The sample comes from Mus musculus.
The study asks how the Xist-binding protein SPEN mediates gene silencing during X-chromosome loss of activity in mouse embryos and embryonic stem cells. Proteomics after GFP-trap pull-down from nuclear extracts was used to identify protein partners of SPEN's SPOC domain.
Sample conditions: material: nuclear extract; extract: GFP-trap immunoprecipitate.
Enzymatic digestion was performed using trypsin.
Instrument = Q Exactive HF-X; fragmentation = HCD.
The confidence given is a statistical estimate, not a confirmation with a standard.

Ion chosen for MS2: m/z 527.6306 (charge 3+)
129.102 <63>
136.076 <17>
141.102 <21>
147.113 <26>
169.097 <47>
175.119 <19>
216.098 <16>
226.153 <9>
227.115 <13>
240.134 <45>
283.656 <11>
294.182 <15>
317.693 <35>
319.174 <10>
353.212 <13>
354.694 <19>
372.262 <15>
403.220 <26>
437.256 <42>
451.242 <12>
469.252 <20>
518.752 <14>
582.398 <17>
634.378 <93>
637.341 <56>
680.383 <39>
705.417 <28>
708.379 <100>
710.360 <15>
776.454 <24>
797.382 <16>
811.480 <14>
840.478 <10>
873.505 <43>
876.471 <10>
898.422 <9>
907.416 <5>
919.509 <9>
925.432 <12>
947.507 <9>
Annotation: 147.113 is y1 +K, 634.378 is y5, 317.693 is y5(2+), 705.417 is y6 +A, 353.212 is y6(2+), 776.454 is y7 +A, 873.505 is y8 +P, 437.256 is y8(2+), 469.252 is b4, 283.656 is b5(2+) +P, 637.341 is b6 +A, 319.174 is b6(2+), 708.379 is b7 +A, 354.694 is b7(2+), 403.220 is b8(2+) +P, 876.471 is b9 +A, 947.507 is b10 +A, 129.102 is y1-H2O, 226.153 is y2-H2O, 451.242 is b4-H2O, 680.383 is a7, 919.509 is a10, 141.102 is int. PA-CO, 169.097 is int. PA, 240.134 is int. PAA
Sequence: RQPSPAAPAAPHRPK (confident)
Modified residues: none; Precursor mass error: +0.3 ppm; Backbone bonds with an ion: 8 of 14; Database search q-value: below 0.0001; Protein: Zinc finger protein 48 (Znf48, Q3US17); Location: 226-240